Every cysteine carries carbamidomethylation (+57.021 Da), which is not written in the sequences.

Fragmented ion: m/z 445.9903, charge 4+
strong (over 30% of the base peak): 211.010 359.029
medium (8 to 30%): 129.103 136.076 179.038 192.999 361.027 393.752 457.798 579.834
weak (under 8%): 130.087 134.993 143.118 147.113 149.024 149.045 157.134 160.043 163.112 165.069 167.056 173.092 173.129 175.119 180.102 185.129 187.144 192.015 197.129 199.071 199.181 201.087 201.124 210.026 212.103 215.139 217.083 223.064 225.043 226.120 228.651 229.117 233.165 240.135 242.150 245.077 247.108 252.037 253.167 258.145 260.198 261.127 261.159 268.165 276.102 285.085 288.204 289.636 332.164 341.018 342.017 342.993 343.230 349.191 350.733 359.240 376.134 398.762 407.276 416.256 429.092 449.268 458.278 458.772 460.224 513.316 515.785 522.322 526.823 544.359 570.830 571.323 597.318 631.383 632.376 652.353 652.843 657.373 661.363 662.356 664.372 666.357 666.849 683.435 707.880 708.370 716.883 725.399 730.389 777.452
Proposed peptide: ALM(+15.99)QYDETLRGALRK
Confidence: confident
Next best: none
Modified residues: oxidation on M3
Monoisotopic mass: 1779.9302 Da
Precursor mass error: +1.1 ppm
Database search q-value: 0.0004
Fragment annotation: 129.103 is y1-H2O, 130.087 is y1-NH3, 136.076 is imm. Y, 147.113 is y1, 157.134 is a2, 185.129 is b2, 242.150 is GAL internal, 268.165 is b3-CH4SO, 332.164 is b3, 350.733 is y6^2, 398.762 is y7-NH3^2, 407.276 is y7^2, 457.798 is y8^2, 460.224 is b4, 513.316 is y9-H2O^2, 522.322 is y9^2, 544.359 is y5, 570.830 is y10-H2O^2, 571.323 is y10-NH3^2, 579.834 is y10^2, 652.353 is y11-H2O^2, 661.363 is y11^2, 683.435 is y6-NH3, 716.883 is y12-NH3^2, 725.399 is y12^2

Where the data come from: Protein cleavage by trypsin. Acquisition details: instrument Q Exactive HF, fragmentation HCD.